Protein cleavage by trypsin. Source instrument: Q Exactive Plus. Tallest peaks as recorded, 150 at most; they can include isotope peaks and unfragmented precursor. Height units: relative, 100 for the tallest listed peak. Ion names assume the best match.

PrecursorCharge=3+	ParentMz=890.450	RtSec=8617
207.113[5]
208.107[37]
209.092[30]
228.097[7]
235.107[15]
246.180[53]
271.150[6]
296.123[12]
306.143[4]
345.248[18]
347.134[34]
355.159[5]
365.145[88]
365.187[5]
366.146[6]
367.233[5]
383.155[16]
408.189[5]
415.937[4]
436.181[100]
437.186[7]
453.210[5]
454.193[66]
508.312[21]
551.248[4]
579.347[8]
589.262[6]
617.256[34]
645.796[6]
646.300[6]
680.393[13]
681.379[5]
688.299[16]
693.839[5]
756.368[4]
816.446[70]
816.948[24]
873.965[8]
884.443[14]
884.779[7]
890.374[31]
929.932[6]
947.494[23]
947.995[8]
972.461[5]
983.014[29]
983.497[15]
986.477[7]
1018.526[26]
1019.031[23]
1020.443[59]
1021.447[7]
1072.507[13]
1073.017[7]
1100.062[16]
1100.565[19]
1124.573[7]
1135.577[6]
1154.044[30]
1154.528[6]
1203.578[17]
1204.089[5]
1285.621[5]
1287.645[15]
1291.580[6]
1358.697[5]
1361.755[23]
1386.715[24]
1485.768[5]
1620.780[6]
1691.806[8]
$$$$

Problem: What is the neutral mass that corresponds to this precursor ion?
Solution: From (m/z − 1.00728) × 3 we get 2668.328 Da.

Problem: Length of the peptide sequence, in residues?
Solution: 24 residues long.

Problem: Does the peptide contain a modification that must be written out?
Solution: Yes. What should be reported: deamidation on N10.

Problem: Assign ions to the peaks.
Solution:
y2 +VK: 246.180
y3 +V: 345.248
y4 +Y: 508.312
y5 +A: 579.347
y6 +T: 680.393
y12: 1361.755
y12++: 681.379
y14++ +NR: 816.446
y15++ +N[Deamidated]: 873.965
y16++ +F: 947.494
y17++ +A: 983.014
y18++ +A: 1018.526
y19++ +Y: 1100.062
y20++ +A: 1135.577
b2-H2O: 208.107
b2-NH3: 209.092
b3-NH3: 296.123
b4-NH3: 383.155
b5-H2O: 453.210
b5-NH3: 454.193
b6-NH3: 617.256
b7-NH3: 688.299
b10-H2O: 1020.443
b12-NH3: 1291.580
b12-H2O++: 645.796
b17-H2O++: 929.932
b18-H2O++: 986.477
b20-H2O++: 1072.507
b21-H2O++: 1154.044
b21-NH3++: 1154.528
b22-H2O++: 1203.578
parent-H2O+++: 884.443
AY-CO internal: 207.113
AY internal: 235.107
NR internal: 271.150
AYA internal: 306.143
b12-H2O++ isotope: 646.300
y14++ isotope: 816.948
parent-H2O+++ isotope: 884.779
y16++ isotope: 947.995
y18++ isotope: 1019.031
b10-H2O isotope: 1021.447
b20-H2O++ isotope: 1073.017
y19++ isotope: 1100.565
b22-H2O++ isotope: 1204.089

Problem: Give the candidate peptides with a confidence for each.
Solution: QPSSAYAAFN[Deamidated]NRPPSTWLTAYVVK (confidence 95%)